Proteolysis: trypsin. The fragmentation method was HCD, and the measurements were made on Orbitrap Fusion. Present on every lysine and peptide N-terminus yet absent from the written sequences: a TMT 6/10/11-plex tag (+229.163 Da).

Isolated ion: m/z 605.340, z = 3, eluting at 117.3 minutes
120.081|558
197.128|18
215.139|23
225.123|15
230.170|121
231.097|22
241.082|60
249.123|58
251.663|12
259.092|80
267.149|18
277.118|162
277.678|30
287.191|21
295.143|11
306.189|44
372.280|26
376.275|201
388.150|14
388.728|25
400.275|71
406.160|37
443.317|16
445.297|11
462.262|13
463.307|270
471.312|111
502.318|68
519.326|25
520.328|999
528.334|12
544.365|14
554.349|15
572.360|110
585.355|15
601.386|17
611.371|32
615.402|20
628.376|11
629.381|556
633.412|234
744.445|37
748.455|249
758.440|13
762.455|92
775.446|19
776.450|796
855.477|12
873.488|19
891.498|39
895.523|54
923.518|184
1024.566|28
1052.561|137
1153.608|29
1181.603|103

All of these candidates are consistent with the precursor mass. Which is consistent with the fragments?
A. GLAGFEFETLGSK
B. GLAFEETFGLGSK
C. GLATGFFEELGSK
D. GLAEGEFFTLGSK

C - GLATGFFEELGSK.

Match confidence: 99%
Fragment annotation: 120.081: immonium F, 230.170: tag ion, 231.097: int(EE-CO), 241.082: int(EE-H2O), 249.123: int(FE-CO), 251.663: y3-H2O++, 259.092: int(EE), 267.149: int(FF-CO), 277.118: int(FE), 287.191: b1, 295.143: int(FF), 372.280: a2, 376.275: y1, 388.150: int(FEE-H2O), 400.275: b2, 406.160: int(FEE), 443.317: a3, 445.297: y2-H2O, 463.307: y2, 471.312: b3, 502.318: y3-H2O, 520.328: y3, 544.365: a4, 554.349: b4-H2O, 572.360: b4, 601.386: a5, 611.371: b5-H2O, 615.402: y4-H2O, 629.381: b5, 633.412: y4, 744.445: y5-H2O, 748.455: a6, 758.440: b6-H2O, 762.455: y5, 776.450: b6, 873.488: y6-H2O, 891.498: y6, 895.523: a7, 923.518: b7, 1024.566: a8, 1052.561: b8, 1153.608: a9, 1181.603: b9